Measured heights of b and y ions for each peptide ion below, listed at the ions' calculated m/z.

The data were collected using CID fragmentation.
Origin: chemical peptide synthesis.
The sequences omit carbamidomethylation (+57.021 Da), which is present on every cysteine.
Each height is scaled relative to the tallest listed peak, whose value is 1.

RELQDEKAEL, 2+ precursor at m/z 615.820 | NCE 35
261.145 : 0.019 y2+
286.151 : 0.037 b2+
295.163 : 0.005 y5++
332.182 : 0.038 y3+
386.185 : 0.011 b6++
399.235 : 0.095 b3+
416.706 : 0.001 y7++
450.233 : 0.072 b7++
460.277 : 0.106 y4+
473.248 : 0.008 y8++
485.751 : 0.548 b8++
527.294 : 0.306 b4+
537.769 : 0.019 y9++
550.273 : 1.000 b9++
589.319 : 0.341 y5+
642.321 : 0.796 b5+
704.346 : 0.029 y6+
771.363 : 0.511 b6+
832.405 : 0.013 y7+
899.458 : 0.393 b7+
945.489 : 0.013 y8+
970.495 : 0.157 b8+
1074.531 : 0.007 y9+
1099.538 : 0.007 b9+

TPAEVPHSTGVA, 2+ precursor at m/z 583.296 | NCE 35
189.123 : 0.009 y2+
199.108 : 0.067 b2+
246.145 : 0.013 y3+
270.145 : 0.090 b3+
286.145 : 0.001 y6++
347.193 : 0.020 y4+
366.687 : 0.022 b7++
384.206 : 0.010 y8++
399.187 : 0.184 b4+
410.203 : 0.033 b8++
434.225 : 0.034 y5+
460.727 : 0.066 b9++
484.246 : 0.060 y10++
489.238 : 0.601 b10++
498.256 : 0.265 b5+
532.772 : 0.430 y11++
538.772 : 1.000 b11++
571.283 : 0.040 y6+
595.309 : 0.005 b6+
668.336 : 0.610 y7+
732.367 : 0.100 b7+
767.405 : 0.273 y8+
819.400 : 0.049 b8+
896.447 : 0.125 y9+
920.447 : 0.027 b9+
967.484 : 0.204 y10+
977.469 : 0.077 b10+
1064.537 : 0.010 y11+
1076.537 : 0.010 b11+

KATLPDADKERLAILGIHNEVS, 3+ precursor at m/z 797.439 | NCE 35
256.166 : 0.003 b5++
301.187 : 0.012 b3+
334.161 : 0.008 y3+
349.198 : 0.010 b7++
378.188 : 0.009 y7++
414.271 : 0.093 b4+
448.204 : 0.041 y4+
491.272 : 0.010 y9++
511.324 : 0.015 b5+
535.280 : 0.026 b10++
583.332 : 0.021 y11++
585.263 : 0.227 y5+
613.330 : 0.060 b11++
626.351 : 0.134 b6+
669.872 : 0.021 b12++
698.347 : 0.139 y6+
705.391 : 0.085 b13++
755.368 : 0.271 y7+
761.933 : 0.155 b14++
812.415 : 0.111 b8+
818.475 : 0.182 b15++
846.986 : 0.078 b16++
847.465 : 0.110 y15++
868.452 : 0.110 y8+
882.984 : 0.241 y16++
903.528 : 0.504 b17++
940.497 : 0.056 y17++
940.510 : 0.056 b9+
972.057 : 0.520 b18++
981.536 : 0.153 y9+
989.024 : 1.000 y18++
1029.079 : 0.141 b19++
1045.566 : 0.141 y19++
1052.573 : 0.034 y10+
1069.552 : 0.026 b10+
1093.600 : 0.262 b20++
1096.089 : 0.288 y20++
1131.608 : 0.401 y21++
1143.134 : 0.015 b21++
1165.658 : 0.033 y11+
1225.654 : 0.006 b11+
1321.759 : 0.067 y12+
1338.738 : 0.006 b12+
1409.775 : 0.004 b13+
1578.896 : 0.003 y14+